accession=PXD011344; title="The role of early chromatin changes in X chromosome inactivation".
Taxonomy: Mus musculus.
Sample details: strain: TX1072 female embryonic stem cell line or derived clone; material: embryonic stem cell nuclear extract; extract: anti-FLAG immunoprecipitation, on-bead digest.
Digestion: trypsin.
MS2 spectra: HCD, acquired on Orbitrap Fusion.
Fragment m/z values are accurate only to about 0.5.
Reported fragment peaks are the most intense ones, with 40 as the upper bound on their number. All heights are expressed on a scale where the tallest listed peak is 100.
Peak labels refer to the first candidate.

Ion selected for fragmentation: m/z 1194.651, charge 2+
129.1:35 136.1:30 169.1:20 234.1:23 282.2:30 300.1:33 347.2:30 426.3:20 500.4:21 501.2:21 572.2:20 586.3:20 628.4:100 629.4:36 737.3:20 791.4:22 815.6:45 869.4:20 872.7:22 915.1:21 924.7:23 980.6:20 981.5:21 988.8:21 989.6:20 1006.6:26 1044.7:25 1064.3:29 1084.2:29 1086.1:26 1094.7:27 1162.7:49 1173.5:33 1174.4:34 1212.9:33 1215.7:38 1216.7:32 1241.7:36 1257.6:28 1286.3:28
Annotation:
234.1 y2
347.2 y3
628.4 y6
1215.7 y11
988.8 y18²⁺
300.1 b2
1173.5 b10
129.1 y1-H2O
915.1 y17-H2O²⁺
282.2 b2-H2O
136.1 imm(Y)
629.4 y6+i
1216.7 y11+i
Proposed sequence: LWLEAMDGKEPIYTLPAIISK
Confidence: 0.90
Formula: C112H178N24O31S
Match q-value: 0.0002
Taxon: Mus musculus
Measured neutral mass: 2387.287 Da